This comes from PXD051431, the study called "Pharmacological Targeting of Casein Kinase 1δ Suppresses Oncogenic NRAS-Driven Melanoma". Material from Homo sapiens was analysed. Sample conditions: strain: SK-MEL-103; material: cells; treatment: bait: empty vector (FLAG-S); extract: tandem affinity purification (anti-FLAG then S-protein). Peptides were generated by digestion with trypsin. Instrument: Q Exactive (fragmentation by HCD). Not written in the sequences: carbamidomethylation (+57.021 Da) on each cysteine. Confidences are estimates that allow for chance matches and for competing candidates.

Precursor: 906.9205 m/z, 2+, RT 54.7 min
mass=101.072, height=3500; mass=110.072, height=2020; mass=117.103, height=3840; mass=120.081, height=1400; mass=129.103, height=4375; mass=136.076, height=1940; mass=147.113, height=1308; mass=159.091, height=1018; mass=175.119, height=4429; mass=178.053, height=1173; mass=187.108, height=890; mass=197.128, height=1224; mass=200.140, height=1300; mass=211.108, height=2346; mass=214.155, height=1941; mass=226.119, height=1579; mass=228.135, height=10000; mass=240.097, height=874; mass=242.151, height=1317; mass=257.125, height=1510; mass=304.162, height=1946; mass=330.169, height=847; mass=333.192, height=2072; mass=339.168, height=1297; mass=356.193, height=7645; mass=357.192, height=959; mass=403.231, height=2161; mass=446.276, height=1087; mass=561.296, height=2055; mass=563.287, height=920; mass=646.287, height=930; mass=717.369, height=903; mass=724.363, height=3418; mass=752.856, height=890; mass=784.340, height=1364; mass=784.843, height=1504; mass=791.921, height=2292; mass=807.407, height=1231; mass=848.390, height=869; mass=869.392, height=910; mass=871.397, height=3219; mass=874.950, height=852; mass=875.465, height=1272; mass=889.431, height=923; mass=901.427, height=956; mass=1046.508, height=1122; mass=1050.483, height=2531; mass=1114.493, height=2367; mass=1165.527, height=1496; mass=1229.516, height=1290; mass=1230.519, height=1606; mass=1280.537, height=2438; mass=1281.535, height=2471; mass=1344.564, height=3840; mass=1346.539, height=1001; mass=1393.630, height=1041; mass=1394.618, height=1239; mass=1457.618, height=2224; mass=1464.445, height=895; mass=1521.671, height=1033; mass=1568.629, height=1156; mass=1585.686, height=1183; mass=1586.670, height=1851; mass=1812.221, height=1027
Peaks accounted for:
ion	m/z
y1	175.119
y2	304.162
y3	403.231
y5	561.296
y6	724.363
y7	871.397
y9	1114.493
y10	1229.516
y11	1344.564
y12	1457.618
y13	1585.686
b2	228.135
b3	356.193
y10-64	1165.527
y12-64	1393.630
y13-18^2	784.340
y13-17^2	784.843
b2-17	211.108
b3-17	339.168
a2	200.140
internal-QI-28	214.155
internal-QI	242.151
internal-QQ	257.125
internal-TVE	330.169
immonium Q	101.072
immonium Y	136.076
immonium W	159.091
y10 isotope	1230.519
Rank 1: VQQIDDGWM(ox)YGTVER (confidence 0.99)
Modifications: oxidation on M9
Bonds covered: 11 of 14
From protein: LIM and SH3 domain protein 1 (LASP1, Q14847)
Position in protein: 232-246
Taxon: Homo sapiens
Precursor neutral mass: 1811.826 Da
Order not shown by the fragments: V1-Q2, G7-W8, G11-T12